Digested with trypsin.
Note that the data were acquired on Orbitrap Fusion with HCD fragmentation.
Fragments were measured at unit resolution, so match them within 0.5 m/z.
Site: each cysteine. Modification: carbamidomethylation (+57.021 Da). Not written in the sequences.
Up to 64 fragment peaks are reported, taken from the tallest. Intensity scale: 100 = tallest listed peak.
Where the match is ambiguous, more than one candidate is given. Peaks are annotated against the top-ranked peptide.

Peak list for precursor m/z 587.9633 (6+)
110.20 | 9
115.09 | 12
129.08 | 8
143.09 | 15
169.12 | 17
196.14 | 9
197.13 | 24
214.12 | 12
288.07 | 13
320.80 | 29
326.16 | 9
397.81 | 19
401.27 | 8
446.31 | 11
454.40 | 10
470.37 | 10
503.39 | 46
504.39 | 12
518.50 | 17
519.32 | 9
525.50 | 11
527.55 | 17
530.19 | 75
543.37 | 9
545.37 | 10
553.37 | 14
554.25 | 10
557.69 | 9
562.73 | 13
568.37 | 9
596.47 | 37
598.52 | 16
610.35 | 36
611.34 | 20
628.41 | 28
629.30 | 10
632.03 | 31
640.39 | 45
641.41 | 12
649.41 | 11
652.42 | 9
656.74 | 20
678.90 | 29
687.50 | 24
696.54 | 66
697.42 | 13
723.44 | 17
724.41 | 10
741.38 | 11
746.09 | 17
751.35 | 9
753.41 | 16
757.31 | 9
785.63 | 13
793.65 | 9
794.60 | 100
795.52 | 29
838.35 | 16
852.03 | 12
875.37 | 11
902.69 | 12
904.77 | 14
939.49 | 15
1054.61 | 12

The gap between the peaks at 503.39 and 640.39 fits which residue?
The separation is 137.00, consistent with histidine (H) at residue mass 137.06.

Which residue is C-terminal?
Arginine (R).

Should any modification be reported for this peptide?
The answer is no.

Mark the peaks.
446.31 → y4
503.39 → y5 +G
640.39 → y6 +H
320.80 → y6^2
753.41 → y7 +L
939.49 → y8 +W
470.37 → y8^2
1054.61 → y9 +D
596.47 → y10^2 +H
632.03 → y11^2 +A
746.09 → y13^2 +VE
757.31 → y20^3
838.35 → y22^3 +DQ
904.77 → y24^3 +AQ
628.41 → b6
741.38 → b7 +L
553.37 → b5-18
610.35 → b6-18
723.44 → b7-18
214.12 → a2
696.54 → b13^2 or y12^2
794.60 → y14^2 or b8-18
110.20 → imm H
504.39 → y5 isotope
629.30 → b6 isotope
641.41 → y6 isotope
724.41 → b7-18 isotope

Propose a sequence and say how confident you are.
QIVDDGLAAQDQHSKLTDPVEAHDWLHGSLAR (very strong)

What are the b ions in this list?
b6 and b7.

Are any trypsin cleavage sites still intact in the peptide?
The count is 1, after K15.

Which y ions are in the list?
y4, y5, y6, y7, y8, y9, y10, y11, y13, y20, y22 and y24.

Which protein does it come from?
Biopolymer transport protein ExbB (HKX05_04180, A0A7Y7QV49, Sphingomonas sanguinis), residues 92 to 123; it is shared, with other genes numbering 3.